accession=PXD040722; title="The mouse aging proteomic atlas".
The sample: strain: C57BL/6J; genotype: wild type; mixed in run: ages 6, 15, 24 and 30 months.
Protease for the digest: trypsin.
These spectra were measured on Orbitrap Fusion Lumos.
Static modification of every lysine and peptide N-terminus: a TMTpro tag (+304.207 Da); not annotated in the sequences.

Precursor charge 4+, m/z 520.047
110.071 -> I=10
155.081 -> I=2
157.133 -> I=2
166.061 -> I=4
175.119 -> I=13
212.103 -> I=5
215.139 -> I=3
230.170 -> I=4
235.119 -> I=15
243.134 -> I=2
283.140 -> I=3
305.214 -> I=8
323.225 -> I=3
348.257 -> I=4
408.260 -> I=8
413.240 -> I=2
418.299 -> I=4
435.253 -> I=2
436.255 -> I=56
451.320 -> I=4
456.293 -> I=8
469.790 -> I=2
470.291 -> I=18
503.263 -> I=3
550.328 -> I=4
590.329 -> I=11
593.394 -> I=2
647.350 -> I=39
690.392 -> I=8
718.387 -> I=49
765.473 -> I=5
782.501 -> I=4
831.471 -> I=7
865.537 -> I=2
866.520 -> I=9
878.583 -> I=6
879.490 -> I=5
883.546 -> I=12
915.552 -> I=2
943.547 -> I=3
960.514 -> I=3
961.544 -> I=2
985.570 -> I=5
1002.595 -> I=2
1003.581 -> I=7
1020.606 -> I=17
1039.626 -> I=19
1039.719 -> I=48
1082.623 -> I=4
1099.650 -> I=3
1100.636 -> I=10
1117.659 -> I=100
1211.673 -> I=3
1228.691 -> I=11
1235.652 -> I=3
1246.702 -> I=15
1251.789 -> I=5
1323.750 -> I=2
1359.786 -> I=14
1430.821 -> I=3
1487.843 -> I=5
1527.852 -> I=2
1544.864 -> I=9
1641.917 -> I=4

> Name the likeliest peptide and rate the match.
MPGGALEPHTGLRPLAR
Estimated probability: 99%

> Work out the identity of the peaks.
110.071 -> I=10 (immonium H)
155.081 -> I=2 (int(PG))
157.133 -> I=2 (unknown)
166.061 -> I=4 (unknown)
175.119 -> I=13 (y1+)
212.103 -> I=5 (int(PGG))
215.139 -> I=3 (int(LE-CO))
230.170 -> I=4 (unknown)
235.119 -> I=15 (int(PH))
243.134 -> I=2 (int(LE))
283.140 -> I=3 (int(PGGA))
305.214 -> I=8 (tag ion)
323.225 -> I=3 (unknown)
348.257 -> I=4 (unknown)
408.260 -> I=8 (a1+)
413.240 -> I=2 (unknown)
418.299 -> I=4 (unknown)
435.253 -> I=2 (unknown)
436.255 -> I=56 (b1+)
451.320 -> I=4 (unknown)
456.293 -> I=8 (y4+)
469.790 -> I=2 (unknown)
470.291 -> I=18 (unknown)
503.263 -> I=3 (unknown)
550.328 -> I=4 (y10-H2O++)
590.329 -> I=11 (b3+)
593.394 -> I=2 (unknown)
647.350 -> I=39 (b4+)
690.392 -> I=8 (a5+)
718.387 -> I=49 (b5+)
765.473 -> I=5 (y7-NH3+)
782.501 -> I=4 (y7+)
831.471 -> I=7 (b6+)
865.537 -> I=2 (y8-H2O+)
866.520 -> I=9 (y8-NH3+)
878.583 -> I=6 (unknown)
879.490 -> I=5 (unknown)
883.546 -> I=12 (y8+)
915.552 -> I=2 (unknown)
943.547 -> I=3 (unknown)
960.514 -> I=3 (b7+)
961.544 -> I=2 (unknown)
985.570 -> I=5 (unknown)
1002.595 -> I=2 (y9-H2O+)
1003.581 -> I=7 (y9-NH3+)
1020.606 -> I=17 (y9+)
1039.626 -> I=19 (unknown)
1039.719 -> I=48 (unknown)
1082.623 -> I=4 (unknown)
1099.650 -> I=3 (y10-H2O+)
1100.636 -> I=10 (y10-NH3+)
1117.659 -> I=100 (y10+)
1211.673 -> I=3 (unknown)
1228.691 -> I=11 (y11-H2O+)
1235.652 -> I=3 (unknown)
1246.702 -> I=15 (y11+)
1251.789 -> I=5 (unknown)
1323.750 -> I=2 (unknown)
1359.786 -> I=14 (y12+)
1430.821 -> I=3 (y13+)
1487.843 -> I=5 (y14+)
1527.852 -> I=2 (unknown)
1544.864 -> I=9 (y15+)
1641.917 -> I=4 (y16+)